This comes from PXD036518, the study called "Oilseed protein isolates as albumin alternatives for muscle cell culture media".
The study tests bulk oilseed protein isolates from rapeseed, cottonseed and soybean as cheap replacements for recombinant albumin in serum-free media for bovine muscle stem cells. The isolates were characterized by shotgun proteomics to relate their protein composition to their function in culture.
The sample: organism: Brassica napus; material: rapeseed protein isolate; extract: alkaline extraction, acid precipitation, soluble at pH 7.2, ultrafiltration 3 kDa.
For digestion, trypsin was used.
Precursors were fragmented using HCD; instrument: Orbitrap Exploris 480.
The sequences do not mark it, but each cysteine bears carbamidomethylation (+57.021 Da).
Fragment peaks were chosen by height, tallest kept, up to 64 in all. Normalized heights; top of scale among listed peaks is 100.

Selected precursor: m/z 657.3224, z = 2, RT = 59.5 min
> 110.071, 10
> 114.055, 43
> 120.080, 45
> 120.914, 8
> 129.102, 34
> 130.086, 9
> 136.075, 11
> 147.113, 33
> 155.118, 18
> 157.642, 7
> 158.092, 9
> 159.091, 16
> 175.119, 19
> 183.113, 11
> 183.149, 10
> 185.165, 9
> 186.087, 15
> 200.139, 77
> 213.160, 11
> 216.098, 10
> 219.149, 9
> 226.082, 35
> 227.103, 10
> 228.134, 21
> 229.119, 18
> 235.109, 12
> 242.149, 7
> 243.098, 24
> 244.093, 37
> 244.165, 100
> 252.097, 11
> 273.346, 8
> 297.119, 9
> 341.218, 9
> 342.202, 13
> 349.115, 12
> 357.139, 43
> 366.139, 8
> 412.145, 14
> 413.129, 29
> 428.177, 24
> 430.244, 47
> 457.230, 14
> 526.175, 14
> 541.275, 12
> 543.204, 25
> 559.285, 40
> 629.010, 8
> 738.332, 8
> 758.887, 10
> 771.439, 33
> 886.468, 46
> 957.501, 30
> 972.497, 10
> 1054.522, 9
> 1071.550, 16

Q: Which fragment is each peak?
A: 147.113 y1; 244.165 y2; 430.244 y3; 559.285 y4; 771.439 y6; 886.468 y7; 957.501 y8; 1071.550 y9; 114.055 b1; 243.098 b2; 357.139 b3; 428.177 b4; 543.204 b5; 129.102 y1-H2O; 130.086 y1-NH3; 541.275 y4-H2O; 1054.522 y9-NH3; 526.175 b5-NH3; 738.332 b7-NH3; 158.092 NA-CO internal; 185.165 LV-CO internal; 186.087 NA internal; 213.160 LV internal; 216.098 EN-CO internal; 226.082 EN-H2O internal; 229.119 DL internal; 244.093 EN internal; 342.202 LVE internal; 457.230 DLVE internal; 159.091 immonium W

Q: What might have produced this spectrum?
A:
1. [Acetyl]-AENADLVEWPK (0.99)

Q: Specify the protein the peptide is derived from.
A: Lactoylglutathione lyase (DARMORV10_C08P14960.1, A0A816UFB7, Brassica napus), residues 394 to 404 (not unique: other genes encoding it, 3).

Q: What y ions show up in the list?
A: y1, y2, y3, y4, y6, y7, y8 and y9.